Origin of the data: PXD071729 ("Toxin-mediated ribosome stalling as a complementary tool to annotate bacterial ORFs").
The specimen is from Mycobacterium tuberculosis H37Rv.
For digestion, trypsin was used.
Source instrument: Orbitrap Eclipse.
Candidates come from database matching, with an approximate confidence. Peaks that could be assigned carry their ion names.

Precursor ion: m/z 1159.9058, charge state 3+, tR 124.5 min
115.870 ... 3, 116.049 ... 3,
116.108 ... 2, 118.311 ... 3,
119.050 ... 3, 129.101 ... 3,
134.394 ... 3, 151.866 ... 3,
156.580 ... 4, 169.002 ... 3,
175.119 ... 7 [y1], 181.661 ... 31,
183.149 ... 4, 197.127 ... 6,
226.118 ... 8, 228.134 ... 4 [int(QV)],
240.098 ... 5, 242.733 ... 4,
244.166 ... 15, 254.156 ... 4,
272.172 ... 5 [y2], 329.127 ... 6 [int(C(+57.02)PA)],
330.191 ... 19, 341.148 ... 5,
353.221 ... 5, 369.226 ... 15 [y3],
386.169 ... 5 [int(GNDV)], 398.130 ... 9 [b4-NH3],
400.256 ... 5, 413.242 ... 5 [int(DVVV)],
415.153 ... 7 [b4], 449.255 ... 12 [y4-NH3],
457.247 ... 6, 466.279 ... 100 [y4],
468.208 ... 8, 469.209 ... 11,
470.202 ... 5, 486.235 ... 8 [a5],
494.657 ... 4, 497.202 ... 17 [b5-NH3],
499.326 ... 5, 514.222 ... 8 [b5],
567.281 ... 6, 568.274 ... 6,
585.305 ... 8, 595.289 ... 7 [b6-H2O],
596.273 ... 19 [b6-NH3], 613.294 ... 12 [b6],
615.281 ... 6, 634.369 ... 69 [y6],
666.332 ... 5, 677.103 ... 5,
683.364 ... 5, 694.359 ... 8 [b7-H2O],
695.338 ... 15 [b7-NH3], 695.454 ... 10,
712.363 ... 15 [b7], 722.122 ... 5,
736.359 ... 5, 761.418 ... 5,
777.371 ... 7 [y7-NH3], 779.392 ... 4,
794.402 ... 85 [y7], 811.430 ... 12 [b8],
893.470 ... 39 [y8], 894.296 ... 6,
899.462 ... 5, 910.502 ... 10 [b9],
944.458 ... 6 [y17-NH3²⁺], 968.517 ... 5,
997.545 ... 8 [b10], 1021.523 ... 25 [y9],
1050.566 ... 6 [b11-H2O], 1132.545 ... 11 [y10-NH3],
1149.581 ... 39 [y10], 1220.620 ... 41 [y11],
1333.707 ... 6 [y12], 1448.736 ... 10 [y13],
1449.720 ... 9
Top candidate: QGNDVVVVVSAMGDTTDDLLDLAQQVC(+57.02)PAPPPR
Confidence: very high
Modifications: carbamidomethylation on C27
Share of listed intensity explained: 70%
Bonds covered: 19 of 32
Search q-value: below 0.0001
From protein: Aspartokinase (ask, P9WPX3)
Order not shown by the fragments: Q1-D4, A11-L20, P28-A29